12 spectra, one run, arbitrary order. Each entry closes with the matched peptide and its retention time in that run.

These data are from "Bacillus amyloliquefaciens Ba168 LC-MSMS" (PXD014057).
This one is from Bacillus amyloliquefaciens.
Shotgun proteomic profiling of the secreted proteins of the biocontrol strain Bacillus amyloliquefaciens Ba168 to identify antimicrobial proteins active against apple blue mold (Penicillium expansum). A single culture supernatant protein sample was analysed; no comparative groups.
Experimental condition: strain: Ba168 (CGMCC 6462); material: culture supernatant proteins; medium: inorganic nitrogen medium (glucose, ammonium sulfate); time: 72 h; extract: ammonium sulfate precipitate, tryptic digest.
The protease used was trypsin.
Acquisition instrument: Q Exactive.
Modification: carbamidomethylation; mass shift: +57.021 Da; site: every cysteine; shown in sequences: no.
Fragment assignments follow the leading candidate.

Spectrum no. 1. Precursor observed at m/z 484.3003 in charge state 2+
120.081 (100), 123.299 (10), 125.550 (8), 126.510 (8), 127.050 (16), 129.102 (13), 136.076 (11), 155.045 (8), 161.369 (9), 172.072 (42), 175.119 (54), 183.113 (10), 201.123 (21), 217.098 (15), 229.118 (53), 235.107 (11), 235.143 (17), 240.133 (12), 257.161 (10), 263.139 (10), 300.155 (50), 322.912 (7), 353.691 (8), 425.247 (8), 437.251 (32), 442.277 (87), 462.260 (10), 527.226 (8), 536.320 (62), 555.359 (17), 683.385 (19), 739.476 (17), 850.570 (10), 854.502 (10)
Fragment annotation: y(4) (442.277), y(1) (175.119), b(2) (229.118), b(3) (300.155), a(2) (201.123), y(5) (555.359), y(7) (739.476), y(8) (854.502), y(4)-17 (425.247)
Putative peptide: IDALIPIGR
Confidence: confident
Elution time: 53.4 minutes

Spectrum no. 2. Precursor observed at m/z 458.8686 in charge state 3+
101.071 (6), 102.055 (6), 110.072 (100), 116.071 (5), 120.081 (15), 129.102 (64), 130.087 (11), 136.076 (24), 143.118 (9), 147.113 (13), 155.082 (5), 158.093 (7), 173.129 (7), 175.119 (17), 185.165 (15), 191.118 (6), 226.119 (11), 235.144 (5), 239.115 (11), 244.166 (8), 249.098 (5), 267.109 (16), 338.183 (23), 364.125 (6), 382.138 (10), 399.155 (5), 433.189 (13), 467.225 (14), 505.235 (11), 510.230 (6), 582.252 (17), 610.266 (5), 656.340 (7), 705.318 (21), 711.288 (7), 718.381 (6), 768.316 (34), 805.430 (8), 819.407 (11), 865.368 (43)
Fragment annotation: H immonium (110.072), y(7) (865.368), y(6) (768.316), Y immonium (136.076), y(2) (338.183), y(4) (582.252), y(1) (175.119), b(2) (267.109), y(3) (467.225), y(7)^2 (433.189), a(2) (239.115), b(3) (382.138), y(1)-17 (158.093), y(5) (711.288), b(3)-18 (364.125), b(4) (510.230), E immonium (102.055), y(10)-18^2 (610.266), b(2)-18 (249.098), int(PG) (155.082)
Putative peptide: HEDKPGEN[+0.9840]EYR
Confidence: confident
Elution time: 14.6 minutes

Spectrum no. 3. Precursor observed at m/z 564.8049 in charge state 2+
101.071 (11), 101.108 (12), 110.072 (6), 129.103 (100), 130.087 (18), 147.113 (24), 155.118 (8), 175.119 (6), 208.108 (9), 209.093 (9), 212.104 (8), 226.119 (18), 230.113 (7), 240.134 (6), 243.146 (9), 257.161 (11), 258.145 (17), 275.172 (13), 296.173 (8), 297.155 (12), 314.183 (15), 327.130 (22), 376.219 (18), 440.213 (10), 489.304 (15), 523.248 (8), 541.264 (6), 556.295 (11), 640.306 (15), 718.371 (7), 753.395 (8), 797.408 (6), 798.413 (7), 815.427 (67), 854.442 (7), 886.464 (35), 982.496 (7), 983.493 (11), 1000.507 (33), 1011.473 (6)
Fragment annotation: y(1)-18 (129.103), y(7) (815.427), y(8) (886.464), y(9) (1000.507), y(1) (147.113), int(PND) (327.130), y(3) (376.219), y(1)-17 (130.087), b(2)-17 (226.119), y(2)-17 (258.145), b(3) (314.183), b(6) (640.306), y(4) (489.304), y(2) (275.172), a(1) (101.108), b(3)-17 (297.155), y(2)-18 (257.161), Q immonium (101.071), prec-17^2 (556.295), int(PNDL) (440.213), b(2) (243.146), b(3)-18 (296.173), b(7) (753.395), int(PN) (212.104), y(6) (718.371), b(8) (854.442), b(9) (982.496), int(TQ) (230.113), int(PNDLT) (541.264)
Putative peptide: KNAPNDLTQK
Confidence: confident
Elution time: 14.4 minutes

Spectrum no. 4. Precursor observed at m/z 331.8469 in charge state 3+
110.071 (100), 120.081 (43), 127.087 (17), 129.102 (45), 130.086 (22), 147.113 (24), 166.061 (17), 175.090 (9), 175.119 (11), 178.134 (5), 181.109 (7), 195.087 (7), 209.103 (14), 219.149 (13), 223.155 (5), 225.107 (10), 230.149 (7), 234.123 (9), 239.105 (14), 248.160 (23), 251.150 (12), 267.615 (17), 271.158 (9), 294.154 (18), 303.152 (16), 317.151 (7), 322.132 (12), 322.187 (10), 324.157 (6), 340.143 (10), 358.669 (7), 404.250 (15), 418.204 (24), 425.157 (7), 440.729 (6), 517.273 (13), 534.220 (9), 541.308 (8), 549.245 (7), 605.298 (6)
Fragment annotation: H immonium (110.071), y(1)-18 (129.102), y(1) (147.113), y(2) (248.160), y(1)-17 (130.086), y(8)^3 (294.154), y(4) (404.250), b(2) (251.150), int(HAM) (340.143), b(3) (322.187), y(5)^2 (271.158), y(5) (541.308), y(2)-18 (230.149), y(8)^2 (440.729), b(6)^2 (324.157), a(2) (223.155)
Putative peptide: IHAMHGVTK
Confidence: confident
Elution time: 14.8 minutes

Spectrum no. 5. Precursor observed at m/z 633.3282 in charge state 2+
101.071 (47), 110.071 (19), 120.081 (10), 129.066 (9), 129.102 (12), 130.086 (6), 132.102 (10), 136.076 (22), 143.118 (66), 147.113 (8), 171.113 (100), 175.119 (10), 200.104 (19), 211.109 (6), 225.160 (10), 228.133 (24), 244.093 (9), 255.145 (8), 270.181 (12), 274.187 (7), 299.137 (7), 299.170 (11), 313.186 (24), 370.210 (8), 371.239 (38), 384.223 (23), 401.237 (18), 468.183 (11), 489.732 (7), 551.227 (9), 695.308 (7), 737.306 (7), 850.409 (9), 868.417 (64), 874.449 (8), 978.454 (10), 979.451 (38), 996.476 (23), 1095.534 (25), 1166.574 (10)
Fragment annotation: b(2) (171.113), a(2) (143.118), y(8) (868.417), Q immonium (101.071), y(9)-17 (979.451), y(10) (1095.534), int(VQ) (228.133), y(9) (996.476), H immonium (110.071), y(4) (401.237), b(3) (270.181), int(SQDH) (468.183), int(AVQ) (299.170), y(9)-18 (978.454), y(1) (132.102), y(11) (1166.574), int(QD) (244.093), y(8)-18 (850.409), y(9)-18^2 (489.732)
Putative peptide: VAVQSQDHPTAL
Confidence: confident
Elution time: 32.5 minutes

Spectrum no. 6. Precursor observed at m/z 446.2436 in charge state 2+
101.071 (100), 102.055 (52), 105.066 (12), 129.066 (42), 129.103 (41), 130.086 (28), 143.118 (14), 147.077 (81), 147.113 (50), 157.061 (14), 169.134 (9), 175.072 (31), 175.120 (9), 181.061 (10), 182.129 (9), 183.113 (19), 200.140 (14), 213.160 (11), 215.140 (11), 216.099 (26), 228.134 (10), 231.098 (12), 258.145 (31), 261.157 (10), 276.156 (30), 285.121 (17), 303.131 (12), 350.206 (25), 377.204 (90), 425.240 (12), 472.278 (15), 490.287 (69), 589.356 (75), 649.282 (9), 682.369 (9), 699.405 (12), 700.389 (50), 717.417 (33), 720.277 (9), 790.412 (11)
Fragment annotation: Q immonium (101.071), y(3) (377.204), a(2) (147.077), y(5) (589.356), y(4) (490.287), E immonium (102.055), y(6)-17 (700.389), y(1) (147.113), y(1)-18 (129.103), y(6) (717.417), b(2) (175.072), y(2)-18 (258.145), y(2) (276.156), y(1)-17 (130.086), int(SQ) (216.099), y(6)-18^2 (350.206), b(3)-18 (285.121), y(4)-18 (472.278), b(2)-18 (157.061), int(QV-28) (200.140), b(3) (303.131), y(6)-18 (699.405), int(TE) (231.098), int(LT) (215.140), int(VL) (213.160), int(QV) (228.134)
Putative peptide: SSQVLTEK
Confidence: confident
Elution time: 17.3 minutes

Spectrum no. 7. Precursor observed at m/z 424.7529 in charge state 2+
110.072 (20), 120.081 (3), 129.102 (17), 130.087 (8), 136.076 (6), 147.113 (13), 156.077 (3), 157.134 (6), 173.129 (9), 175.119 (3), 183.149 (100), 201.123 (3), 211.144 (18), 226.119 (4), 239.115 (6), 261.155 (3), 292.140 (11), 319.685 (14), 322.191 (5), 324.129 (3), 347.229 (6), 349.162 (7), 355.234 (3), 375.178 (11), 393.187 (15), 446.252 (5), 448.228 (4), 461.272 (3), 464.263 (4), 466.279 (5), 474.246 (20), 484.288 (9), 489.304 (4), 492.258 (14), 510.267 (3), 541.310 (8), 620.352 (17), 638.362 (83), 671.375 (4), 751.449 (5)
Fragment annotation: a(2) (183.149), y(6) (638.362), H immonium (110.072), b(2) (211.144), y(6)-18 (620.352), y(1)-18 (129.102), int(PGHT) (393.187), y(6)^2 (319.685), int(PGHTV) (492.258), y(1) (147.113), int(PGH) (292.140), y(4) (484.288), int(TV-28) (173.129), y(1)-17 (130.087), y(5) (541.310), y(3) (347.229), int(HT) (239.115), y(4)-18 (466.279), y(7) (751.449), int(TV) (201.123)
Putative peptide: PLPGHTVK
Confidence: confident
Elution time: 15.9 minutes

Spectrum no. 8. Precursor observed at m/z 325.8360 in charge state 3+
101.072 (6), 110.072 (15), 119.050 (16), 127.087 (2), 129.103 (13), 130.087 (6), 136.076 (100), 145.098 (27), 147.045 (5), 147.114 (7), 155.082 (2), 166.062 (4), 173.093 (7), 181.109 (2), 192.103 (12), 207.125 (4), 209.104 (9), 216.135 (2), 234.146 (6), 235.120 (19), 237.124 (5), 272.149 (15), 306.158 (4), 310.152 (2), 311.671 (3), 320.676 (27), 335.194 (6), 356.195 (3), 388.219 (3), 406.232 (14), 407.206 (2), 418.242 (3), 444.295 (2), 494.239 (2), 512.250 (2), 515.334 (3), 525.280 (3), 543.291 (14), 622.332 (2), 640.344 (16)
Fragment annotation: Y immonium (136.076), int(TA-28) (145.098), y(6)^2 (320.676), int(PH) (235.120), y(6) (640.344), y(5)^2 (272.149), H immonium (110.072), y(4) (406.232), y(5) (543.291), y(1)-18 (129.103), int(HA) (209.104), y(1) (147.114), int(TA) (173.093), y(1)-17 (130.087), y(3) (335.194), y(2) (234.146), a(2) (237.124), int(APH) (306.158), int(PH-28) (207.125), y(4)-18 (388.219), y(7)^2 (356.195), y(6)-18^2 (311.671), y(5)-18 (525.280), int(HA-28) (181.109), int(TAPH) (407.206), int(PHATS) (494.239), y(6)-18 (622.332), int(HAT) (310.152), int(TA-18) (155.082), y(2)-18 (216.135)
Putative peptide: YTAPHATSK
Confidence: confident
Elution time: 14.3 minutes

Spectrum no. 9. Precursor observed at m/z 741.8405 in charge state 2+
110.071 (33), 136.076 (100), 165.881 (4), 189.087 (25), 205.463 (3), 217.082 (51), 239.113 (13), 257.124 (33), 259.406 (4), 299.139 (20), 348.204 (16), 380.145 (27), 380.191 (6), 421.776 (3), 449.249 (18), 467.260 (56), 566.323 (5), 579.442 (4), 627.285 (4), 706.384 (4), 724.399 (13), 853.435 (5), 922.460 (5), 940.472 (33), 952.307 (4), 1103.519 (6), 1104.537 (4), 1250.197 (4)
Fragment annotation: Y immonium (136.076), y(4) (467.260), b(2) (217.082), y(2) (257.124), y(9) (940.472), H immonium (110.071), b(3) (380.145), a(2) (189.087), y(4)-18 (449.249), int(PLH) (348.204), y(2)-18 (239.113), y(7) (724.399), y(5) (566.323), y(9)-18 (922.460), y(8) (853.435), y(7)-18 (706.384)
Putative peptide: SEYYSEGTVPLHT
Confidence: confident
Elution time: 46.1 minutes

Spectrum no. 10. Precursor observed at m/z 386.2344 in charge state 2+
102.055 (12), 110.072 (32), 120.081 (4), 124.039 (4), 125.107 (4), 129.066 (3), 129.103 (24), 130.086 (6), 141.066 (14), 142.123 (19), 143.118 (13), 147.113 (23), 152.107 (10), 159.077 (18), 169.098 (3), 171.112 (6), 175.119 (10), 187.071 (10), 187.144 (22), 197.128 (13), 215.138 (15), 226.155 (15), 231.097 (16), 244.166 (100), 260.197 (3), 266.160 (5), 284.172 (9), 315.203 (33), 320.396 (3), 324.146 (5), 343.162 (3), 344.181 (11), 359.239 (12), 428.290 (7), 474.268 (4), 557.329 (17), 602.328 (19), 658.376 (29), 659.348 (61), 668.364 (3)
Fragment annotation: y(2) (244.166), y(3) (315.203), y(6) (658.376), y(1)-18 (129.103), y(1) (147.113), a(2) (187.144), y(5) (557.329), int(TE) (231.097), y(2)-18 (226.155), b(2) (215.138), b(2)-18 (197.128), E immonium (102.055), b(3) (344.181), y(4) (428.290), y(1)-17 (130.086), int(AP) (169.098)
Putative peptide: LTEIAPK
Confidence: confident
Elution time: 21.6 minutes

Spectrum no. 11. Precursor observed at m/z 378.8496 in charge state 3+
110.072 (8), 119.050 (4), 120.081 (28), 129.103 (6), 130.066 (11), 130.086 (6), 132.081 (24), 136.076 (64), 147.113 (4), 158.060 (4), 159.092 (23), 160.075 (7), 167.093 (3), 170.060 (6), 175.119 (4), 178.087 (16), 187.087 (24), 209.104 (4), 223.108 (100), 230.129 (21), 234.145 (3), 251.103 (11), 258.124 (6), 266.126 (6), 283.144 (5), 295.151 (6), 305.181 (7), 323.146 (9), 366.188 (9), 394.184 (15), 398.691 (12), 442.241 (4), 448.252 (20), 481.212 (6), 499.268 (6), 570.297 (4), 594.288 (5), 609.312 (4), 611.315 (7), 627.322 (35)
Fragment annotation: a(2) (223.108), Y immonium (136.076), y(7) (627.322), W immonium (159.092), int(AW-28) (230.129), y(8)-17^2 (398.691), b(2) (251.103), int(GAGH) (323.146), H immonium (110.072), y(3) (305.181), int(AW) (258.124), y(1)-18 (129.103), y(1)-17 (130.086), int(AGH) (266.126), y(7)-18 (609.312), y(6) (570.297), y(1) (147.113), y(4) (442.241), int(HA) (209.104), y(2) (234.145)
Putative peptide: SYAWGAGHASK
Confidence: confident
Elution time: 21.5 minutes

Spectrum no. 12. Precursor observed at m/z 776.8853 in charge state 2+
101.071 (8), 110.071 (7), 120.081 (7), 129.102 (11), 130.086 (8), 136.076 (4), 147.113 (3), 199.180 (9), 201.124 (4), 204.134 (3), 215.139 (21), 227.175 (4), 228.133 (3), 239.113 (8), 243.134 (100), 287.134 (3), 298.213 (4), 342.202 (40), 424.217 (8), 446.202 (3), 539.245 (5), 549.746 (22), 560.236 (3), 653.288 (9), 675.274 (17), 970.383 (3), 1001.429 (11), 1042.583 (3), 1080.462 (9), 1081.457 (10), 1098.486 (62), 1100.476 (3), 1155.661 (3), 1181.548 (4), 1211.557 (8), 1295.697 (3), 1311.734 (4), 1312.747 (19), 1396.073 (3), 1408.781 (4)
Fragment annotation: b(2) (243.134), y(10) (1098.486), b(3) (342.202), y(10)^2 (549.746), a(2) (215.139), int(PGYQNN[+0.9840]) (675.274), y(9) (1001.429), y(1)-18 (129.102), y(10)-17 (1081.457), y(6) (653.288), y(1)-17 (130.086), y(11) (1211.557), y(4) (424.217), Q immonium (101.071), y(5) (539.245), Y immonium (136.076), y(2) (204.134), int(PGYQ) (446.202), y(1) (147.113)
Putative peptide: LEVLPGYQNN[+0.9840]GYGK
Confidence: confident
Elution time: 51.3 minutes